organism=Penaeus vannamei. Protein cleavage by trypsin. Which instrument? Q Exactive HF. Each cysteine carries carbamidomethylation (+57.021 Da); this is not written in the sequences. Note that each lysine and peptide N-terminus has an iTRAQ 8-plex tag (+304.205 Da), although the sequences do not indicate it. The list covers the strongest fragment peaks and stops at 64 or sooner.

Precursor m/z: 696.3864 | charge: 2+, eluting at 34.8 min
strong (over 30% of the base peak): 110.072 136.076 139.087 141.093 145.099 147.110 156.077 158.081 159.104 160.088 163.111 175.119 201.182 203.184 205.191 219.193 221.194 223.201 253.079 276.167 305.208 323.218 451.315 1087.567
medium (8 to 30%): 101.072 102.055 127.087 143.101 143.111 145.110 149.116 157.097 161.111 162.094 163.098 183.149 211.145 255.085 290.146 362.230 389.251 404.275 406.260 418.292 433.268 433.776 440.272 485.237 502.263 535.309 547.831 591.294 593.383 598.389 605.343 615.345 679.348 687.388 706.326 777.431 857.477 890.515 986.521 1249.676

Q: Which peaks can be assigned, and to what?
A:
175.12  y1
276.17  y2
535.31  b2
777.43  b4
615.35  y5
687.39  p-H2O^2+
502.26  y4
485.24  y4-NH3
986.52  y8
857.48  y7
102.06  immonium E
890.52  b5
406.26  b1

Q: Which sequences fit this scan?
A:
1. TELELPETR (confidence 0.99)

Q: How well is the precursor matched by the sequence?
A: Theory gives m/z 696.3878; the error is then -2.0 ppm.

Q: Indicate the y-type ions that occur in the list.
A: y1, y2, y4, y5, y7 and y8.

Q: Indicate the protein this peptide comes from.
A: DUF229 domain containing protein (C7M84_013691, A0A3R7SN88), residues 146 to 154.

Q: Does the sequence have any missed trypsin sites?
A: No, none.